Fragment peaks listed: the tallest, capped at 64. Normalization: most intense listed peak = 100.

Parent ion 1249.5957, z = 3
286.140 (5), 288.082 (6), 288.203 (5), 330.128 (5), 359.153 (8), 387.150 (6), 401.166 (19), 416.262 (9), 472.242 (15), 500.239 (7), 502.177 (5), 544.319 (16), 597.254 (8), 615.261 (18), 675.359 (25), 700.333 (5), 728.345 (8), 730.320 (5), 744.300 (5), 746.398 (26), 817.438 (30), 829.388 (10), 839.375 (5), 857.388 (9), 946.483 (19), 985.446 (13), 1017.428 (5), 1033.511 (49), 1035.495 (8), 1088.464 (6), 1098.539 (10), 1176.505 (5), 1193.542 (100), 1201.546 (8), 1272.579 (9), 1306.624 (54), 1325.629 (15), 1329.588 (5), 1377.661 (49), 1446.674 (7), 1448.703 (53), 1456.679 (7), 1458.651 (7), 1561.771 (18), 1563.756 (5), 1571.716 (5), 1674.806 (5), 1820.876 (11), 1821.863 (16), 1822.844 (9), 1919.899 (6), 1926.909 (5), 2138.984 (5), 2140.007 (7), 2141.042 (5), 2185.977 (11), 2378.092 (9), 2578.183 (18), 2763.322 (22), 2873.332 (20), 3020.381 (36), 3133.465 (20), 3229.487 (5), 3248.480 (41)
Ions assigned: [(288.20, "y2 +IR"), (416.26, "y3 +Q"), (544.32, "y4 +Q"), (675.36, "y5 +M"), (746.40, "y6 +A"), (817.44, "y7 +A"), (946.48, "y8 +E"), (1033.51, "y9 +S"), (1193.54, "y10 +C[Carbamidomethyl]"), (1306.62, "y11 +L"), (1377.66, "y12 +A"), (1448.70, "y13 +A"), (1561.77, "y14 +I"), (1820.88, "y17 +GSD"), (2140.01, "y20 +GYV"), (2378.09, "y22 +TH"), (2578.18, "y24 +AE"), (286.14, "b3 +LGD"), (401.17, "b4 +D"), (500.24, "b5 +V"), (615.26, "b6 +D"), (728.35, "b7 +L"), (857.39, "b8 +E"), (985.45, "b9 +Q"), (1098.54, "b10 +I"), (1926.91, "b18"), (2185.98, "b21 +GSD"), (1176.51, "y10-NH3"), (2873.33, "y27-NH3"), (3229.49, "y30-H2O"), (597.25, "b6-H2O"), (839.38, "b8-H2O"), (1456.68, "b28-H2O++"), (472.24, "a5"), (829.39, "a8"), (288.08, "int. GDD"), (330.13, "int. DDV"), (359.15, "int. VGSD"), (387.15, "int. GDDV")]
Rank 1: LGDDVDLEQIAAETHGYVGSDIAALC[Carbamidomethyl]SEAAMQQIR
ID confidence: very high
Mods: carbamidomethylation on C26; Chemical formula: C157H252N44O58S2; Mass error: +2.4 ppm; Explained intensity: 73%; Bond coverage: 25 of 34; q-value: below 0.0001; Source protein: CDC48 protein (SMACR_00109, A0A8S8ZNS3); Location: 410-444; Organism: Sordaria macrospora; Measured neutral mass: 3745.765 Da

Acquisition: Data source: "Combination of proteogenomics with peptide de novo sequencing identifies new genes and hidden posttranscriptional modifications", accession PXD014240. Source organism: Sordaria macrospora. Recorded for this sample: strain: R19027 (wild type); genotype: wild type; genome: PRJNA391581; material: mycelium; time: 7 days; medium: BMM liquid medium; method: trypsin digestion, pH 8. The protease used was trypsin.